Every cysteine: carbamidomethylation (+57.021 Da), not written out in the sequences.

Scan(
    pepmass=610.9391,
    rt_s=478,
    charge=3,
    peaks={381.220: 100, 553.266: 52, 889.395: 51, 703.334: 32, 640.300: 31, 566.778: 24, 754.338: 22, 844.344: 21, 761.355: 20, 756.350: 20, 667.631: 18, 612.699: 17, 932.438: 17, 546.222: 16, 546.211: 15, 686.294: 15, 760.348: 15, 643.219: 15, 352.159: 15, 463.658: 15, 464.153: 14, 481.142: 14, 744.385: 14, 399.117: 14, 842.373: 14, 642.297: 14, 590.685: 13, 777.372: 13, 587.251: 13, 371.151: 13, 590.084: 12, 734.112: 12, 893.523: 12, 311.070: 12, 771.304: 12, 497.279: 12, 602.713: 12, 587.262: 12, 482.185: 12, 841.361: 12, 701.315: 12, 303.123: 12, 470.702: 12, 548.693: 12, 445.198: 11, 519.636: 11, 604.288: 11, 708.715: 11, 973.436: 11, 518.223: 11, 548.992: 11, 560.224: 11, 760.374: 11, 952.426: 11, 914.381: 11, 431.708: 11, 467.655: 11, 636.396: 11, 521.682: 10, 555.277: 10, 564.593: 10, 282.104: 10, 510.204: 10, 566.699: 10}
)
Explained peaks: {"y(3) +PHK": 381.22, "y(5) +GD": 553.27, "y(6) +S": 640.30, "y(7) +N": 754.34, "b(7)": 703.33, "b(8) +G": 760.35, "b(9) +E": 889.40, "b(9)++": 445.20, "b(12)-H2O++": 587.25, "internal-PGES": 371.15}
Proposed sequence: KPGESFGGETSNSGDPHK, 90%
Mods: none; Elemental formula: C76H115N23O30; Calculated monoisotopic mass: 1829.8180 Da; Matched intensity: 32%; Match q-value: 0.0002; Precursor neutral mass: 1829.795 Da; Cleavage: one end was not made by the enzyme; Order taken from the database: K1-G7, T10-S11, G14-D15, P16-K18

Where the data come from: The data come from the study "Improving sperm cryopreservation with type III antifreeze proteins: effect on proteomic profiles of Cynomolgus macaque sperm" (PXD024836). Sample conditions: organism: Macaca fascicularis; material: sperm. Protease for the digest: trypsin. The data come from timsTOF Pro.